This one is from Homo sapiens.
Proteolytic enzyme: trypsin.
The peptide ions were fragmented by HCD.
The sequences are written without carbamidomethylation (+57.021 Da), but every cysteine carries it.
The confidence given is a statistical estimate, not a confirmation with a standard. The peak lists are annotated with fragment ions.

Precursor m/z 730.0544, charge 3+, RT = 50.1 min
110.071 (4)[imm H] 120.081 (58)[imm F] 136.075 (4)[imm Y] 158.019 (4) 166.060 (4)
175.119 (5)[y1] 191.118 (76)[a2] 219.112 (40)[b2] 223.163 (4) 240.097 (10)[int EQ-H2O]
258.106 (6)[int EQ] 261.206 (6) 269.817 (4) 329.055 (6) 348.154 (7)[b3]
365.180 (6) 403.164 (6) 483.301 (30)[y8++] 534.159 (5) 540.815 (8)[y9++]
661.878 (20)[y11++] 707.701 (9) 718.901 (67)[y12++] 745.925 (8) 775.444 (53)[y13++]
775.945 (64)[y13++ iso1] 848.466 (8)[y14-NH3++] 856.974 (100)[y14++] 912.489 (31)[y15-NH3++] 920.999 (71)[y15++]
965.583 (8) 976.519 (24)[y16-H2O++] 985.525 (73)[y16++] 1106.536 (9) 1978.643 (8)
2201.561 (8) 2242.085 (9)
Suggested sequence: AFEQYLNLEDGRLLTHLR - 99%
Modified residues: none
Calculated monoisotopic mass: 2187.1437 Da
Intensity explained: 88%
Bond coverage: 9 of 17
Organism: Homo sapiens
Order not fixed by the main ion series: A1-F2, L8-E9, G11-L17